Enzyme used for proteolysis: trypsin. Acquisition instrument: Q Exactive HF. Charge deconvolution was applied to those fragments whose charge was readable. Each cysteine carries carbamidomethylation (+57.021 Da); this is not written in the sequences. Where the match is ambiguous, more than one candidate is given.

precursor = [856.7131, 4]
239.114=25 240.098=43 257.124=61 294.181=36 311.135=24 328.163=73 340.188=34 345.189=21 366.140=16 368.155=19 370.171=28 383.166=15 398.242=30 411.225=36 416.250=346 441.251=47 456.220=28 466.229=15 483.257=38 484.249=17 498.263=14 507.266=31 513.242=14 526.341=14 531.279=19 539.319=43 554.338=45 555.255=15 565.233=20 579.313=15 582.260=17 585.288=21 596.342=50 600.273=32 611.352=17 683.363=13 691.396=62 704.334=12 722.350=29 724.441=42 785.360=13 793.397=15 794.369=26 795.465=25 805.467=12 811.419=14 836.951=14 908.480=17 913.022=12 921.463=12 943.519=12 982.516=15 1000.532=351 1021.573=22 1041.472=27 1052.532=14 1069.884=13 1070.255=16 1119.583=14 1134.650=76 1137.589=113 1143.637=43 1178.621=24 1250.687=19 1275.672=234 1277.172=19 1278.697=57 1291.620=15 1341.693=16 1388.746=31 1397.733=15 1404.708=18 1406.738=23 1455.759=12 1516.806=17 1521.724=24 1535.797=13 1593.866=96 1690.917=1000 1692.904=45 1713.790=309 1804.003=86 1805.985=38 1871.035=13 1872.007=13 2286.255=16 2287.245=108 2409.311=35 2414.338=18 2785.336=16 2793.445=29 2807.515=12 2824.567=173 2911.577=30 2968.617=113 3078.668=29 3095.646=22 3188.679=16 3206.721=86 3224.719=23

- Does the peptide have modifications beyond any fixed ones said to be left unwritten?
  None to report.

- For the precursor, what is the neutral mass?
  The calculation (m/z − 1.00728) × 4 returns 3422.823 Da.

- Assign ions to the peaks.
  257.124 [QQ internal], 294.181 [PPV internal], 311.135 [b(3)-NH3+], 328.163 [b(3)+], 340.188 [PEL internal], 370.171 [QGSP internal], 398.242 [y(4)-H2O+], 411.225 [PELA internal], 416.250 [y(4)+], 441.251 [PPVF internal], 456.220 [b(4)+], 483.257 [PSANI internal], 513.242 [b(5)+], 531.279 [y(5)+], 539.319 [PELAK internal], 554.338 [PPVFI internal], 582.260 [b(6)-H2O+], 585.288 [PTATVD internal], 596.342 [PSANIL internal], 600.273 [b(6)+], 691.396 [PPVFIH internal], 836.951 [y(16)-H2O++], 982.516 [y(10)-H2O+], 1000.532 [y(10)+], 1119.583 [y(11)-H2O+], 1137.589 [y(11)+], 1143.637 [y(22)++], 1250.687 [y(12)+], 1388.746 [b(27)-H2O++], 1397.733 [y(13)+], 1593.866 [y(15)+], 1690.917 [y(16)+], 1804.003 [y(17)+], 2286.255 [y(22)+], 2287.245 [b(22)+], 2414.338 [y(23)+], 2807.515 [y(27)-NH3+], 2824.567 [y(27)+], 2911.577 [y(28)+], 2968.617 [y(29)+], 3078.668 [y(30)-H2O+], 3188.679 [b(31)-H2O+], 3206.721 [b(31)+], 3224.719 [y(31)+]

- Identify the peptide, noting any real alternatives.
  AQQQGSPELAKPSANILPPVFIHPTATVDPTAK, 99%

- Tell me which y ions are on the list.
  y4, y5, y10, y11, y12, y13, y15, y16, y17, y22, y23, y27, y28, y29 and y31.

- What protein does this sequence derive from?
  Mannose-1-phosphate guanyltransferase (BJF96_g8063, A0A2J8DF84), residues 301 to 333.

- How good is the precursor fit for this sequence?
  Theoretical m/z 856.7122; mass error +1.0 ppm.